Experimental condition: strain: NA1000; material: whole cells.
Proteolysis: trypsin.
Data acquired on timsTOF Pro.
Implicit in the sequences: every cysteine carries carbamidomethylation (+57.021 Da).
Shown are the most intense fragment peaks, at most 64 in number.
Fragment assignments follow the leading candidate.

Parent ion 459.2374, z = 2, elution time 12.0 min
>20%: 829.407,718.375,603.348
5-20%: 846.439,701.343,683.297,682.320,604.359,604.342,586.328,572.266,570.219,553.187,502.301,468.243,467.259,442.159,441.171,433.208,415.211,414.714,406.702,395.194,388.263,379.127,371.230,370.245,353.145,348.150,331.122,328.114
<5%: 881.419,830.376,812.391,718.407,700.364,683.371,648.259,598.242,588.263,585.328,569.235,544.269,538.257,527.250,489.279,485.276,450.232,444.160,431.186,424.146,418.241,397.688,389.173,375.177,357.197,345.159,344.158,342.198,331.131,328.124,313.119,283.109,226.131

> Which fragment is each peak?
502.30 → y4
603.35 → y5 +T
718.38 → y6 +D
846.44 → y7 +Q
370.25 → y3-18
371.23 → y3-17
485.28 → y4-17
586.33 → y5-17
700.36 → y6-18
701.34 → y6-17
829.41 → y7-17
414.71 → y7-18^2
415.21 → y7-17^2
450.23 → precursor-18^2
344.16 → internal-TNQ

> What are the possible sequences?
AQDTNQLK, almost certain, 99%

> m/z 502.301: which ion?
That's y4 at m/z 502.301, in other words the last 4 residues (NQLK), charge 1+.

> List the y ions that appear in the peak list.
y4, y5, y6 and y7.

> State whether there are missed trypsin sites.
Zero missed sites.